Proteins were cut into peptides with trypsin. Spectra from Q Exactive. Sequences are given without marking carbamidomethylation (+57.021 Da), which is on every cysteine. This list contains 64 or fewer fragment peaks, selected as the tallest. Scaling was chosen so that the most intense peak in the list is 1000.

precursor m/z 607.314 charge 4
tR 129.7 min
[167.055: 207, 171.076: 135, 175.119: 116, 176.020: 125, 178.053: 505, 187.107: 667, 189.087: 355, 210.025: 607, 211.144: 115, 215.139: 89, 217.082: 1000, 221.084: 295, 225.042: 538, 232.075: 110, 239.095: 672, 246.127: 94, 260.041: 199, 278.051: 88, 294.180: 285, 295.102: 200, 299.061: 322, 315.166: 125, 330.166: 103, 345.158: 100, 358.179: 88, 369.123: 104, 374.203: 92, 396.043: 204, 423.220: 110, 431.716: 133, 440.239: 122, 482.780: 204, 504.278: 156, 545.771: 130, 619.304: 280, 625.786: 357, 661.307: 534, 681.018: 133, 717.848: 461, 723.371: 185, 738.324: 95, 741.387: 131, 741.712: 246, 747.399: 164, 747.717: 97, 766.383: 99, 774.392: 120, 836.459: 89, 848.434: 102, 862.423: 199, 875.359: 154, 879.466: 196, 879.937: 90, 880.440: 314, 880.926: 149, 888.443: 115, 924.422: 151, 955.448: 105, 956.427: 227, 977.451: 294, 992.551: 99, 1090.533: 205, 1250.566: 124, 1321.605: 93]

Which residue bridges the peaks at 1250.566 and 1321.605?
The gap comes to 71.039. The residue that fits is alanine (A), residue mass 71.037.

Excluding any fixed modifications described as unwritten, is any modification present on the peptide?
No, nothing to report.

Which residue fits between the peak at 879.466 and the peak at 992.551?
The observed gap, 113.085, agrees with the residue mass of leucine or isoleucine (L/I), 113.084.

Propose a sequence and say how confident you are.
#1 SVQAHKDLILACLDDKDESIR [0.99]

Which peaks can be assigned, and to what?
175.12: y(1); 504.28: y(4); 619.30: y(5); 747.40: y(6); 374.20: y(6)^2; 862.42: y(7); 431.72: y(7)^2; 977.45: y(8); 1090.53: y(9); 545.77: y(9)^2; 1250.57: y(10); 625.79: y(10)^2; 1321.61: y(11); 661.31: y(11)^2; 717.85: y(12)^2; 774.39: y(13)^2; 888.44: y(15)^2; 681.02: y(17)^3; 187.11: b(2); 315.17: b(3); 766.38: b(7); 879.47: b(8); 440.24: b(8)^2; 992.55: b(9); 879.94: y(15)-17^2; 330.17: internal-ESI; 345.16: internal-LAC

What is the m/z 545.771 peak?
m/z 545.771, ion y(9)^2, the last 9 residues (LDDKDESIR), charge 2+.

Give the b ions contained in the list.
b2, b3, b7, b8 and b9.

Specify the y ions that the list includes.
y1, y4, y5, y6, y7, y8, y9, y10, y11, y12, y13, y15 and y17.